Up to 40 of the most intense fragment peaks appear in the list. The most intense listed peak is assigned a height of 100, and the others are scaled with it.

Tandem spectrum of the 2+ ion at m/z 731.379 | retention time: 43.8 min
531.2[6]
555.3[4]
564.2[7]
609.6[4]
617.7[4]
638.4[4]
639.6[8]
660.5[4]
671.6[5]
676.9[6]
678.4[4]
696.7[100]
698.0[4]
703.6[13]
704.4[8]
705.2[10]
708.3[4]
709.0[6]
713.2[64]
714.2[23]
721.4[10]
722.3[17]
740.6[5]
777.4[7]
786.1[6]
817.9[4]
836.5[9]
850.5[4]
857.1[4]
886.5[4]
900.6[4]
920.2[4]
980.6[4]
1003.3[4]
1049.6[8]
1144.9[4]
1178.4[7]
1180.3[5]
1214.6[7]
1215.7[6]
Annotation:
531.2: y5
1049.6: y9
1214.6: b11
722.3: precursor-H2O++
1215.7: b11 iso1
Best hit: IAVEMEEEGLITK (probable)
Formula: C63H108N14O23S
Explained intensity: 11%
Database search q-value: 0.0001
Precursor neutral mass: 1460.743 Da
Residues the ladder does not order: I1-E4, M5-E8, G9-I11, T12-K13

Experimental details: Sample species: Eubacterium limosum. Sample conditions: strain: ATCC 8486; genome: CP019962.1; material: cells; treatment: gamma-butyrobetaine as growth substrate; dose: 50 mM; medium: defined anaerobic low salt medium. Proteolytic enzyme: trypsin. Analysis was carried out on Orbitrap Fusion. Fragments were measured at unit resolution, so match them within 0.5 m/z.